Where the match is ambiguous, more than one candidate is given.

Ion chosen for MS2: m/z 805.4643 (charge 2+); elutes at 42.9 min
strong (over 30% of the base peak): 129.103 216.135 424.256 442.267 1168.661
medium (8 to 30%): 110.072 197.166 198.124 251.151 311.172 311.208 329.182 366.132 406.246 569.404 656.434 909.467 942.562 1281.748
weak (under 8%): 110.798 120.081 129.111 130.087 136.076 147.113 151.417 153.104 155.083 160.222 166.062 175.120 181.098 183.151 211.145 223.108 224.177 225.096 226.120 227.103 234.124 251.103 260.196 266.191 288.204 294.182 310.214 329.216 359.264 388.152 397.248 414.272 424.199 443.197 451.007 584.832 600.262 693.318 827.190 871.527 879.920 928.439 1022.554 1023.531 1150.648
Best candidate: TARLPEASQSPLVLK (90%)
Formula: C71H124N20O22
Precursor mass error: -3.6 ppm
Share of listed intensity explained: 39%
Bond coverage: 9 of 14
Organism: Homo sapiens
Measured neutral mass: 1608.914 Da
Stretches of unproven order: T1-R3, P5-E6, S8-Q9, P11-L12
Fragment matches: y1-H2O (129.103), y1-NH3 (130.087), y1 (147.113), b2-H2O (155.083), y2 (260.196), int. PLV (310.214), y3 (359.264), int. SPLV (397.248), y5 (569.404), y11 2+ (584.832), int. PEASQS (600.262), y6 (656.434), y8 (871.527), y9 (942.562), b10-H2O (1023.531), y11-H2O (1150.648), y11 (1168.661), y12 (1281.748)

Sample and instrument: Sample: Homo sapiens. Fragmentation: HCD.